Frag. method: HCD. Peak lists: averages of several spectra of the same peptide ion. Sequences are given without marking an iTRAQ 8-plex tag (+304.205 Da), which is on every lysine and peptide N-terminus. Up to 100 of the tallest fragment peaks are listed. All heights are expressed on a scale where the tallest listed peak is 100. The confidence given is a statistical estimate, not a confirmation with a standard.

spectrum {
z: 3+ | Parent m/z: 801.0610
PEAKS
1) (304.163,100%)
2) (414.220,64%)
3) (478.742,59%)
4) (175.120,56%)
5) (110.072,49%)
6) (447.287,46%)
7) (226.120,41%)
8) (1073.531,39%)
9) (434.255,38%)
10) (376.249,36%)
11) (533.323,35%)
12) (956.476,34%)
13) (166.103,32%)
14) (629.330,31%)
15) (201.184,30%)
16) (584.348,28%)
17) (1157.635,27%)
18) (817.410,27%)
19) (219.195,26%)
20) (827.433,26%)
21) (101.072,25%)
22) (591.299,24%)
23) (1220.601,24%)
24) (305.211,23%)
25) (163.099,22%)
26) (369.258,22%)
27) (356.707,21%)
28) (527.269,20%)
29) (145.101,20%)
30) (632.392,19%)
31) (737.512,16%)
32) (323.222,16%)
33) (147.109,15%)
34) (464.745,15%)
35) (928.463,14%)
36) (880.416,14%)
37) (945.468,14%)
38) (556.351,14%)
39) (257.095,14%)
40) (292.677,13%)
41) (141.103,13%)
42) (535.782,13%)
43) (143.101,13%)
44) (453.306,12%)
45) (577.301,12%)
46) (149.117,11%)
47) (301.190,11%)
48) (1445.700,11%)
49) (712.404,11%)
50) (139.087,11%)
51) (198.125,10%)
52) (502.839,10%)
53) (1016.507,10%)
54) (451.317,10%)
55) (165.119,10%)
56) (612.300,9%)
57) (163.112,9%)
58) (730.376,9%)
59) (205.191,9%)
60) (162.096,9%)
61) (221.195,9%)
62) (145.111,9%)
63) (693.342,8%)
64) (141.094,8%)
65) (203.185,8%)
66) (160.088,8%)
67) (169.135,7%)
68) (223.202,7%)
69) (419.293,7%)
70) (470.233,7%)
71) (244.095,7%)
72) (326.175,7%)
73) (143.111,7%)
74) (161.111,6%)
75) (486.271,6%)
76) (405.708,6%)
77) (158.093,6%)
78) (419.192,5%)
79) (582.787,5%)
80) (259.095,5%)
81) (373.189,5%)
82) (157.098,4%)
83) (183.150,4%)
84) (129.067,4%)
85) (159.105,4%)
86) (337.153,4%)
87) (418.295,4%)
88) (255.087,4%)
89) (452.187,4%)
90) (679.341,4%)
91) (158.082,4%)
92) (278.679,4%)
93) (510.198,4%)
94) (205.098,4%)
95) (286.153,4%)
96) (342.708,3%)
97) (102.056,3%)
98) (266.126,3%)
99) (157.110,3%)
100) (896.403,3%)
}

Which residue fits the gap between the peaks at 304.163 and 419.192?
The gap amounts to 115.029; the matching residue is aspartate (D) at residue mass 115.027.

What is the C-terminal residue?
Arginine [R].

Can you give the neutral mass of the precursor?
2400.161 Da = 3 × (m/z − 1.00728).

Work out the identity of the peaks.
mz,ion
175.120,y1 +R
304.163,y2 +E
419.192,y3 +D
629.330,y5 +PL
730.376,y6 +T
817.410,y7 +S
945.468,y8 +Q
1016.507,y9 +A
1073.531,y10 +G
1220.601,y11 +F
1445.700,y13 +PQ
376.249,b1 +A
447.287,b2 +A
584.348,b3 +H
292.677,b3²⁺
712.404,b4 +Q
356.707,b4²⁺
827.433,b5 +D
414.220,b5²⁺
956.476,b6 +E
478.742,b6²⁺
527.269,b7²⁺ +P
591.299,b8²⁺ +Q
693.342,b10²⁺ +FG
157.110,y1-H2O
158.093,y1-NH3
286.153,y2-H2O
612.300,y5-NH3
405.708,b5-NH3²⁺
470.233,b6-NH3²⁺
582.787,b8-NH3²⁺
419.293,a2
556.351,a3
129.067,int(GA)
198.125,int(PQ-CO)
205.098,int(FG)
226.120,int(PQ)
244.095,int(QD)
266.126,int(HQ)
326.175,int(PLD)
373.189,int(PQF)
452.187,int(AHQD)
510.198,int(HQDE)
101.072,imm(Q)
102.056,imm(E)
110.072,imm(H)
305.211,tag ion

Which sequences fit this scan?
AAHQDEPQFGAQSTPLDER (prob. 0.99)

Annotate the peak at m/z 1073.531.
m/z 1073.531 corresponds to y10, i.e. the last 10 residues (GAQSTPLDER), charge 1+.

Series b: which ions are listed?
b1, b2, b3, b4, b5, b6, b7, b8 and b10.